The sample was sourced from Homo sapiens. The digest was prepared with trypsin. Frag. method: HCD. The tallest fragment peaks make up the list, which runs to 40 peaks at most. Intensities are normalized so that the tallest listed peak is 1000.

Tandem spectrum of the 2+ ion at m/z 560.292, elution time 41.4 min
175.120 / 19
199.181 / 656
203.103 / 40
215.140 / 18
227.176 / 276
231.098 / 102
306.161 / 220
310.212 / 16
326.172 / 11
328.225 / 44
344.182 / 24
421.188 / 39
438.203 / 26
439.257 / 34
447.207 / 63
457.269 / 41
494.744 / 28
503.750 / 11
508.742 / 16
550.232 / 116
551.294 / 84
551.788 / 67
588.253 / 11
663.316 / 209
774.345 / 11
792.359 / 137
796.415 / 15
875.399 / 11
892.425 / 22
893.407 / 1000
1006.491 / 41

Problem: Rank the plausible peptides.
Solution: LITEIEN(deam)MR
Estimated probability: 99%

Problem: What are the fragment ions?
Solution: 893.407 y7, 199.181 a2, 227.176 b2, 306.161 y2, 663.316 y5, 792.359 y6, 550.232 y4, 231.098 int. TE, 447.207 y7 2+, 328.225 b3, 457.269 b4, 1006.491 y8, 203.103 int. TE-CO, 421.188 y3, 439.257 b4-H2O, 494.744 y8-H2O 2+, 438.203 y7-H2O 2+, 344.182 int. ITE, 175.120 y1, 215.140 int. IT, 310.212 b3-H2O, 796.415 b7-H2O, 503.750 y8 2+, 875.399 y7-H2O, 774.345 y6-H2O, 326.172 int. ITE-H2O

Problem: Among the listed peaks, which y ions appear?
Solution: y1, y2, y3, y4, y5, y6, y7 and y8.

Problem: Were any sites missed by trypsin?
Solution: There are none.

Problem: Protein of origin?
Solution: Pre-mRNA-processing factor 39 (PRPF39, Q86UA1), residues 302 to 310.